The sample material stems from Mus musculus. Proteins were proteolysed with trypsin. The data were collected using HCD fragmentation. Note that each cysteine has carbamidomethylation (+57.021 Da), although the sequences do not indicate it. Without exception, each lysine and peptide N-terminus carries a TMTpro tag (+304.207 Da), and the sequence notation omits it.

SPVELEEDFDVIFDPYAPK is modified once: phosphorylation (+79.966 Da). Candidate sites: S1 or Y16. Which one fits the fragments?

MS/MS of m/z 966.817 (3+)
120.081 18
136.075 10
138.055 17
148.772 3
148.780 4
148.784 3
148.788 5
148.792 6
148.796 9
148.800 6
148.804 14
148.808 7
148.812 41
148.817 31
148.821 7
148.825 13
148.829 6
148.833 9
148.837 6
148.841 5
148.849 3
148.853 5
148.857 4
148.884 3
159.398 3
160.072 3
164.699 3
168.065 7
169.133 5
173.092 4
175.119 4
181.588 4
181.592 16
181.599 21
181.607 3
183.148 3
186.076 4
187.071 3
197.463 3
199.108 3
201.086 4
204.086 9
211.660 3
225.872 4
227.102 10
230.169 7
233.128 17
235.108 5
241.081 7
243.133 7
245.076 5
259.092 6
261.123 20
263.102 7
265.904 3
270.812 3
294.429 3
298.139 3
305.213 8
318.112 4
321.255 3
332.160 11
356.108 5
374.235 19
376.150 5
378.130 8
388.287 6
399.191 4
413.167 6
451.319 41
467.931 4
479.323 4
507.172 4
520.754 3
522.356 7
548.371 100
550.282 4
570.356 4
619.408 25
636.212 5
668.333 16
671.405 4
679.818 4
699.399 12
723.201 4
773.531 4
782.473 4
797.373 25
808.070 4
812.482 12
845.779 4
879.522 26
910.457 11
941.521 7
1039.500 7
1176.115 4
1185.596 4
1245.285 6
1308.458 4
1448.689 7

Localized to S1: S[Phospho]PVELEEDFDVIFDPYAPK. b(3) at 668.333, b(4) at 797.373 and y(5) at 879.522 can be matched with the modification on S1, but not with it on Y16.

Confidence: confident
Fragment assignments: y(2) = 548.37 | y(1) = 451.32 | y(5) = 879.52 | y(3) = 619.41 | b(4) = 797.37 | imm(F) = 120.08 | b(3) = 668.33 | b(5)-98 = 812.48 | b(4)-98 = 699.40 | b(5) = 910.46 | internal-PYA = 332.16 | imm(Y) = 136.08 | internal-DFD = 378.13 | tag ion = 305.21 | b(6)-98 = 941.52 | b(6) = 1039.50 | internal-DPY = 376.15 | internal-EDFD = 507.17 | y(4) = 782.47 | b(8)-98 = 1185.60 | b(3)-98 = 570.36